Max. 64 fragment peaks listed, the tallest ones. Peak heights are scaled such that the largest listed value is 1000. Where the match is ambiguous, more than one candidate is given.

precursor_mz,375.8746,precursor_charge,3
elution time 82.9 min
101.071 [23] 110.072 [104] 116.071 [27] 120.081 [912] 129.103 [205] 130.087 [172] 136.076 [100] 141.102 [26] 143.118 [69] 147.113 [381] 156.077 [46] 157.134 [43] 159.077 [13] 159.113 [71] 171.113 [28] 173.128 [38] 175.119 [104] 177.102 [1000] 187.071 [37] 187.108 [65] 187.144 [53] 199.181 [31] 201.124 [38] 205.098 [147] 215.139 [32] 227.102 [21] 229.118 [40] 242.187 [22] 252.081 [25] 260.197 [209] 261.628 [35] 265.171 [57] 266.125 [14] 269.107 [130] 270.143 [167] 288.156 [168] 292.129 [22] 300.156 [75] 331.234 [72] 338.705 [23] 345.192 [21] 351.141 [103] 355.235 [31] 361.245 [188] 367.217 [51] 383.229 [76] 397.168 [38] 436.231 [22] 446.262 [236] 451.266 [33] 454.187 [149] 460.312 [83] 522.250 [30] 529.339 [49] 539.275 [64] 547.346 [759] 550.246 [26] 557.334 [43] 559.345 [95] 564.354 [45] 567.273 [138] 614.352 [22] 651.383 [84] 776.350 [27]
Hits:
1. MHQGLIDAIK, 99%
Monoisotopic mass: 1124.6012 Da
Explained intensity: 30%
Bonds covered: 8 of 9
Protein: Torsin family 1 member B (TOR1B, A0A1L1RTK2)
Neutral mass: 1124.602 Da
Residues whose order the peaks leave open: M1-H2
Fragment matches:
101.071 [23][immonium Q] 110.072 [104][immonium H] 116.071 [27][none] 120.081 [912][none] 129.103 [205][y1-18] 130.087 [172][y1-17] 136.076 [100][none] 141.102 [26][none] 143.118 [69][none] 147.113 [381][y1] 156.077 [46][none] 157.134 [43][none] 159.077 [13][none] 159.113 [71][none] 171.113 [28][none] 173.128 [38][none] 175.119 [104][none] 177.102 [1000][none] 187.071 [37][none] 187.108 [65][none] 187.144 [53][none] 199.181 [31][none] 201.124 [38][none] 205.098 [147][none] 215.139 [32][none] 227.102 [21][none] 229.118 [40][none] 242.187 [22][y2-18] 252.081 [25][none] 260.197 [209][y2] 261.628 [35][none] 265.171 [57][none] 266.125 [14][none] 269.107 [130][b2] 270.143 [167][none] 288.156 [168][none] 292.129 [22][none] 300.156 [75][int. IDA] 331.234 [72][y3] 338.705 [23][none] 345.192 [21][none] 351.141 [103][none] 355.235 [31][none] 361.245 [188][none] 367.217 [51][none] 383.229 [76][none] 397.168 [38][b3] 436.231 [22][int. HQGL] 446.262 [236][y4] 451.266 [33][none] 454.187 [149][b4] 460.312 [83][none] 522.250 [30][none] 529.339 [49][none] 539.275 [64][a5] 547.346 [759][none] 550.246 [26][b5-17] 557.334 [43][none] 559.345 [95][y5] 564.354 [45][none] 567.273 [138][b5] 614.352 [22][none] 651.383 [84][none] 776.350 [27][none]

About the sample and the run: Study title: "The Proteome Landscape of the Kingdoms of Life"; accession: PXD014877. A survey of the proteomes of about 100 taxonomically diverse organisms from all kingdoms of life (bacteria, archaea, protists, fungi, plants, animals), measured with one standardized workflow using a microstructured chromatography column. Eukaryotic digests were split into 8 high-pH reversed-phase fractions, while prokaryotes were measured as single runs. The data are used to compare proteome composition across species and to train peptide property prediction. Digestion protease: trypsin. Fragmentation was carried out by HCD, with Q Exactive as the instrument.